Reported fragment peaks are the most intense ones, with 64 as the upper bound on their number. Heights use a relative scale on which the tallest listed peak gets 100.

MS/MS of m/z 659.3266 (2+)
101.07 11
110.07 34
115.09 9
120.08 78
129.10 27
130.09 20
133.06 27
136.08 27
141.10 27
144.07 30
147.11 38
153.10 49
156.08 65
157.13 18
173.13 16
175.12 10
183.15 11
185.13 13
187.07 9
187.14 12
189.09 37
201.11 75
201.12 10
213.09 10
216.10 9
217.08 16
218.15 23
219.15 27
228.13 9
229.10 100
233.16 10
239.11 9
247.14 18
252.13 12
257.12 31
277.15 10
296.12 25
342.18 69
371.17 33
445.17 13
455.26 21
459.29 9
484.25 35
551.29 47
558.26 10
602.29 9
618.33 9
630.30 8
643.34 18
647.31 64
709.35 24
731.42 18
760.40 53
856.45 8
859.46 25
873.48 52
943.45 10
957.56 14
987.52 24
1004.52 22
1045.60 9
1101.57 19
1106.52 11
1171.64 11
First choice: DTPMLLYLNTH (0.99)
Modified residues: none; Precursor mass error: -3.7 ppm; Share of listed intensity explained: 44%; Source protein: Polyribonucleotide 5'-hydroxyl-kinase Clp1 (CLP1, Q92989); Protein positions: 87-97; Taxon: Homo sapiens; Residues whose order the peaks leave open: D1-T2
Peak assignments: immonium H at 110.07; immonium Y at 136.08; y1 at 156.08; a2 at 189.09; b2 at 217.08; y2-H2O at 239.11; y2 at 257.12; b3-H2O at 296.12; PML internal at 342.18; y3 at 371.17; b4 at 445.17; PMLL internal at 455.26; y4 at 484.25; y9++ at 551.29; b5 at 558.26; PMLLY internal at 618.33; y5 at 647.31; y6 at 760.40; y7-NH3 at 856.45; y7 at 873.48; y8 at 1004.52; y9 at 1101.57

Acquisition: The sample was sourced from Homo sapiens. The sample: strain: K562; treatment: none (nuclear proteome); extract: nuclear extract, FASP digest; method: label-free, SAX fractionation; fraction: SAX pH 6. Fragment ions were generated by HCD.